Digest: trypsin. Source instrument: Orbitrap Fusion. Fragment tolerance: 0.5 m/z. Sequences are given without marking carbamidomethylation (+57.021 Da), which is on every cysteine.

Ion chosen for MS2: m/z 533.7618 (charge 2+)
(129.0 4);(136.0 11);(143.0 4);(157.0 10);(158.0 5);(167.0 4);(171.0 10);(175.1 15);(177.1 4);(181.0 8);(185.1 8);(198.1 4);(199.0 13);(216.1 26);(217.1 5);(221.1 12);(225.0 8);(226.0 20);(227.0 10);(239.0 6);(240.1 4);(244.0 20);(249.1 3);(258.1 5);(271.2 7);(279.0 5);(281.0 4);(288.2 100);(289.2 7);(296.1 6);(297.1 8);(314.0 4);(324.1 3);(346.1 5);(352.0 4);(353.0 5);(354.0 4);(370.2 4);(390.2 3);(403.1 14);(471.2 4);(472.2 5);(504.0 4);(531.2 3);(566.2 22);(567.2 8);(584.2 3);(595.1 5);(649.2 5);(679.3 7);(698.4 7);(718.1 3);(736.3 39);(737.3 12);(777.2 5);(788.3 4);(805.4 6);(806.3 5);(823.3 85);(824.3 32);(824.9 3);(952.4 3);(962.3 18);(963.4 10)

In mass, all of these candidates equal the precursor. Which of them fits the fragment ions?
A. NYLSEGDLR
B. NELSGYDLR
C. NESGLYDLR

C, NESGLYDLR. Match counts for b and y ions: 4 for A, 7 for B and 9 for C.

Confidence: 99%
Marked peaks: 136.0 [imm Y], 157.0 [y_1-H2O+], 175.1 [y_1+], 216.1 [a_2+], 226.0 [b_2-H2O+], 244.0 [b_2+], 271.2 [y_2-NH3+], 288.2 [y_2+], 314.0 [b_3-NH3+], 370.2 [b_4-H2O+], 403.1 [y_3+], 566.2 [y_4+], 567.2 [y_4+ 13C], 679.3 [y_5+], 736.3 [y_6+], 737.3 [y_6+ 13C], 805.4 [y_7-H2O+], 823.3 [y_7+], 824.3 [y_7+ 13C], 952.4 [y_8+]